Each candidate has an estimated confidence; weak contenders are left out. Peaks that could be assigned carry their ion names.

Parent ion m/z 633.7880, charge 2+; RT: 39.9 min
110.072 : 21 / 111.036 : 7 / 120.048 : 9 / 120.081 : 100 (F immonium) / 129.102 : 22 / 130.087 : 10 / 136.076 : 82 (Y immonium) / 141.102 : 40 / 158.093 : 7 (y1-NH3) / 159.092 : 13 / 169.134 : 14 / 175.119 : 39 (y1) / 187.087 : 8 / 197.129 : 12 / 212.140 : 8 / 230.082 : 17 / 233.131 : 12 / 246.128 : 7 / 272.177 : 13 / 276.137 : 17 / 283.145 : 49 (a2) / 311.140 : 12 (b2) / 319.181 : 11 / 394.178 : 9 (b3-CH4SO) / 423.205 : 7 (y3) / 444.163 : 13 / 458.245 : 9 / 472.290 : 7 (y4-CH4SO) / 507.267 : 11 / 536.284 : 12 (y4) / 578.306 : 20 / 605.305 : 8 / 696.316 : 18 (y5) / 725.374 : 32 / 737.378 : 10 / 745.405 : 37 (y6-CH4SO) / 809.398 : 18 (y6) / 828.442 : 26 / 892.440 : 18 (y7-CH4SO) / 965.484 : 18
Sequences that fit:
1. FYM(+15.99)LC(+57.02)LM(+15.99)TR [99%]
Mods: oxidation on M3, carbamidomethylation on C5 and oxidation on M7; Chemical formula: C55H87N13O15S3; Mass error: +0.6 ppm; Share of listed intensity explained: 52%; Cleavages seen: 6 of 8; Source protein: DNA-directed RNA polymerase I subunit RPA2 (POLR1B, Q9H9Y6); Species: Homo sapiens; Precursor neutral mass: 1265.561 Da

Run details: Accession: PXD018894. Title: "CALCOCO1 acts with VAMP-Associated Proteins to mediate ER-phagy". organism=Homo sapiens. Sample details: strain: Flp-In T-REx HEK293; material: cell lysate; genotype: stable expression of EGFP-CALCOCO1; treatment: bait: EGFP-CALCOCO1; extract: GFP immunoprecipitate. The digestion used trypsin. Peptides were fragmented with HCD and the spectra were recorded on Q Exactive.